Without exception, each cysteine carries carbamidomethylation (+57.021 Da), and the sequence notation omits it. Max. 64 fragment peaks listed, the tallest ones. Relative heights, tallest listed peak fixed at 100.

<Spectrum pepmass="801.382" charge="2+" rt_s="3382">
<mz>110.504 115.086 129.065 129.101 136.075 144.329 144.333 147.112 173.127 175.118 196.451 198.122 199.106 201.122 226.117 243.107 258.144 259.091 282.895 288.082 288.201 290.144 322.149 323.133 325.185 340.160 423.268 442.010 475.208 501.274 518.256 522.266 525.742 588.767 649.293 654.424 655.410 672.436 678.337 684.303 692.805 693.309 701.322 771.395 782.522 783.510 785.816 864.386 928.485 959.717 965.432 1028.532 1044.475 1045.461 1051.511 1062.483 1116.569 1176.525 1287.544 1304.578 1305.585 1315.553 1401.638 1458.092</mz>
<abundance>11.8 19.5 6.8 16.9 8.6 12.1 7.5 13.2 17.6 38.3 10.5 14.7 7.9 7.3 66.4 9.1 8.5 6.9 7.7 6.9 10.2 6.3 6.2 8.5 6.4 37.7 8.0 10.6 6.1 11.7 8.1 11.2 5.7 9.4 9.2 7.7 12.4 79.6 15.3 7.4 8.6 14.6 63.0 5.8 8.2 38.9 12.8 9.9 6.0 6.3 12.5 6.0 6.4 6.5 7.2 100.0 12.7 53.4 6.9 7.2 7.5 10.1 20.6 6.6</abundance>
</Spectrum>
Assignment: SLPQNPTSQMEVDR
Posterior probability: 99%
PTMs: none
Formula: C65H108N20O25S
Calculated mass: 1600.7515 Da
Matched intensity: 43%
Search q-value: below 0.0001
Protein match: MARVEL domain containing 2 (MARVELD2, A0A671TPM9)
Order taken from the database: S1-L2, S8-Q9, E11-V12
What each peak is: y1 175.118, y2 290.144, y4 518.256, y5 649.293, y7 864.386, y8 965.432, y9 1062.483, y10 1176.525, y10^2+ 588.767, y11 1304.578, y12 1401.638, y12^2+ 701.322, b2 201.122, y9-H2O 1044.475, y9-NH3 1045.461, y12-NH3^2+ 692.805, b5-H2O 522.266, a2 173.127, int PQN 340.160, y11 13C 1305.585

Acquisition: Organism: Sparus aurata. The sample: material: skin mucus; treatment: hypoxia. Digestion of the proteins employed trypsin. The experiment used Q Exactive as its mass spectrometer.